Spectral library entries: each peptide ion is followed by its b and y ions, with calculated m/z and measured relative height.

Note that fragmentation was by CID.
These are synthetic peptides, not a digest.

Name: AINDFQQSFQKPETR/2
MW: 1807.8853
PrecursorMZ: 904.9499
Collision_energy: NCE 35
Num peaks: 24
276.167 22 y2
405.209 6 y3
414.198 1 b4
502.262 100 y4
561.267 7 b5
630.357 49 y5
654.323 5 b11++
689.325 10 b6
698.354 41 y11++
755.868 20 y12++
758.416 25 y6
767.370 5 b13++
812.889 18 y13++
817.384 13 b7
869.431 32 y14++
992.516 45 y8
1051.484 3 b9
1120.575 22 y9
1179.543 14 b10
1248.633 11 y10
1307.638 9 b11
1395.702 7 y11
1533.733 9 b13
1634.781 2 b14

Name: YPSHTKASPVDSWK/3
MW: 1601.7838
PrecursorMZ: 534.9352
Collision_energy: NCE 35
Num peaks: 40
167.100 1 y2++
243.111 1 b4++
261.123 8 b2
268.129 1 y4++
293.635 1 b5++
317.663 1 y5++
333.192 4 y2
348.155 4 b3
357.682 6 b6++
366.190 37 y6++
393.201 7 b7++
409.706 10 y7++
420.224 30 y3
436.717 28 b8++
445.224 1 y8++
485.214 5 b4
485.243 5 b9++
509.272 27 y9++
535.251 1 y4
559.796 8 y10++
586.262 4 b5
592.291 29 b11++
628.325 23 y11++
634.320 8 y5
635.807 5 b12++
671.841 76 y12++
714.357 7 b6
720.367 100 y13++
728.846 7 b13++
731.372 33 y6
785.394 5 b7
818.404 10 y7
872.426 7 b8
889.441 10 y8
969.479 1 b9
1017.536 1 y9
1068.547 1 b10
1118.584 1 y10
1183.574 1 b11
1342.675 1 y12

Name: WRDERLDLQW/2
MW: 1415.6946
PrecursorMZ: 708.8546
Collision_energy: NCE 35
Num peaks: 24
205.097 1 y1
333.156 1 y2
343.188 7 b2
372.183 6 b5++
428.725 2 b6++
446.240 2 y3
458.215 36 b3
480.251 1 y7++
486.238 100 b7++
542.780 11 b8++
561.267 1 y4
587.257 9 b4
606.810 22 b9++
615.815 64 y9++
674.351 1 y5
743.358 2 b5
830.452 10 y6
856.442 1 b6
959.495 31 y7
971.469 8 b7
1074.521 10 y8
1084.553 1 b8
1212.612 1 b9
1230.623 1 y9

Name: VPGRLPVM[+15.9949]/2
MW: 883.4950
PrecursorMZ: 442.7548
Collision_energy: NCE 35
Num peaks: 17
166.053 4 y1
197.128 2 b2
254.150 1 b3
262.171 1 b5++
265.122 1 y2
310.698 1 b6++
316.183 1 y5++
360.232 1 b7++
362.174 3 y3
393.221 100 y7++
475.258 1 y4
523.335 3 b5
620.388 1 b6
631.360 1 y5
688.381 10 y6
719.456 6 b7
785.434 5 y7

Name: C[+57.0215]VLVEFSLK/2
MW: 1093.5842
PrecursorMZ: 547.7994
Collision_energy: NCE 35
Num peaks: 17
247.652 1 y4++
260.106 31 b2
260.197 31 y2
312.174 2 y5++
347.229 4 y3
373.190 21 b3
418.250 2 y7++
472.259 8 b4
494.297 8 y4
601.301 4 b5
623.340 29 y5
722.408 38 y6
748.370 3 b6
835.402 100 b7
835.492 100 y7
934.561 1 y8
948.486 11 b8

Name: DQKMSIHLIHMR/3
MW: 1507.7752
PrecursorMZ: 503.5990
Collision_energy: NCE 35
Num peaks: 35
153.583 1 y2++
175.119 7 y1
186.598 1 b3++
222.113 2 y3++
244.093 15 b2
252.118 2 b4++
278.655 2 y4++
295.634 1 b5++
306.159 6 y2
335.197 9 y5++
352.176 1 b6++
372.188 7 b3
403.726 33 y6++
420.705 25 b7++
443.218 25 y3
460.268 44 y7++
477.247 32 b8++
503.784 1 y8++
533.789 1 b9++
556.302 39 y4
569.305 74 y9++
590.260 5 b5
602.319 8 b10++
633.352 100 y10++
667.839 3 b11++
669.386 35 y5
697.381 4 y11++
703.344 7 b6
806.445 5 y6
840.403 3 b7
919.529 1 y7
953.487 1 b8
1006.561 1 y8
1066.571 1 b9
1137.602 1 y9

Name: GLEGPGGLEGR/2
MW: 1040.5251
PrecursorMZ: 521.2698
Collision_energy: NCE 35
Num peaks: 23
171.113 24 b2
175.119 2 y1
232.140 18 y2
266.148 1 y5++
300.155 13 b3
343.185 16 y7++
357.177 16 b4
361.183 20 y3
371.696 13 y8++
436.217 93 y9++
454.230 3 b5
474.267 10 y4
492.759 1 y10++
511.251 9 b6
531.289 20 y5
568.273 5 b7
588.310 5 y6
681.357 10 b8
685.363 83 y7
742.384 100 y8
810.399 11 b9
867.421 2 b10
871.427 24 y9

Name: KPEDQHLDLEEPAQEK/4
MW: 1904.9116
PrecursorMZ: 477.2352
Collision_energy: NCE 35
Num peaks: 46
147.113 1 y1
178.102 1 b3++
202.611 1 y3++
226.155 1 b2
238.129 1 y4++
276.155 3 y2
283.480 1 b7+++
286.656 74 y5++
299.645 1 b5++
321.823 1 b8+++
351.177 2 y6++
355.198 1 b3
359.517 1 b9+++
368.175 1 b6++
402.531 11 b10+++
404.214 5 y3
415.698 1 y7++
424.717 1 b7++
445.546 45 b11+++
470.225 2 b4
472.240 1 y8++
475.251 1 y4
477.897 1 b12+++
482.230 3 b8++
501.576 4 b13+++
529.754 1 y9++
538.772 22 b9++
572.304 50 y5
586.296 1 y10++
587.276 2 b15+++
598.283 1 b5
603.293 79 b10++
667.815 100 b11++
701.346 4 y6
735.342 1 b6
751.860 1 b13++
776.368 1 y13++
815.889 1 b14++
830.389 1 y7
840.889 1 y14++
848.426 1 b7
880.410 1 b15++
943.473 1 y8
963.453 1 b8
1058.500 1 y9
1076.537 1 b9

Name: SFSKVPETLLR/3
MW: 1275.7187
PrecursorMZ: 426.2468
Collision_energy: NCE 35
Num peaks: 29
175.119 1 y1
201.147 1 y3++
235.108 12 b2
251.671 1 y4++
275.155 1 b5++
288.203 3 y2
316.192 1 y5++
322.140 1 b3
323.682 1 b6++
364.719 6 y6++
388.203 2 b7++
401.287 3 y3
414.253 33 y7++
438.727 1 b8++
450.235 1 b4
478.300 2 y8++
495.269 1 b9++
502.335 4 y4
521.816 100 y9++
549.303 2 b5
551.811 1 b10++
595.351 1 y10++
631.377 1 y5
646.356 1 b6
728.430 2 y6
775.398 1 b7
827.499 1 y7
876.446 1 b8
989.530 1 b9

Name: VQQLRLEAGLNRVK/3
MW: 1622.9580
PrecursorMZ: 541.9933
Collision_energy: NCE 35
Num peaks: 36
228.134 11 b2
246.181 1 y2
258.666 1 y4++
313.193 3 b5++
315.208 2 y5++
343.719 6 y6++
356.193 5 b3
379.238 18 y7++
402.282 2 y3
434.256 7 b7++
443.759 1 y8++
469.277 3 b4
469.775 3 b8++
498.285 6 b9++
500.301 3 y9++
516.325 28 y4
554.827 1 b10++
578.352 6 y10++
625.378 6 b5
629.409 7 y5
634.893 26 y11++
686.431 16 y6
689.899 44 b12++
698.923 100 y12++
738.462 2 b6
739.434 21 b13++
757.468 13 y7
762.952 24 y13++
867.505 10 b7
886.510 2 y8
938.542 3 b8
995.563 3 b9
999.595 1 y9
1108.647 1 b10
1155.696 1 y10
1222.690 1 b11

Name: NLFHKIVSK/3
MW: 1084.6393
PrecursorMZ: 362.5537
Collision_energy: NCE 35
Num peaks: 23
147.113 1 y1
167.110 1 y3++
223.652 1 y4++
228.134 8 b2
234.145 2 y2
256.634 1 b4++
287.700 4 y5++
320.682 1 b5++
333.213 16 y3
356.229 6 y6++
375.203 1 b3
377.224 3 b6++
426.758 1 b7++
429.763 100 y7++
446.297 4 y4
470.274 3 b8++
486.305 21 y8++
512.262 1 b4
574.392 2 y5
640.357 1 b5
711.451 1 y6
753.441 1 b6
858.520 1 y7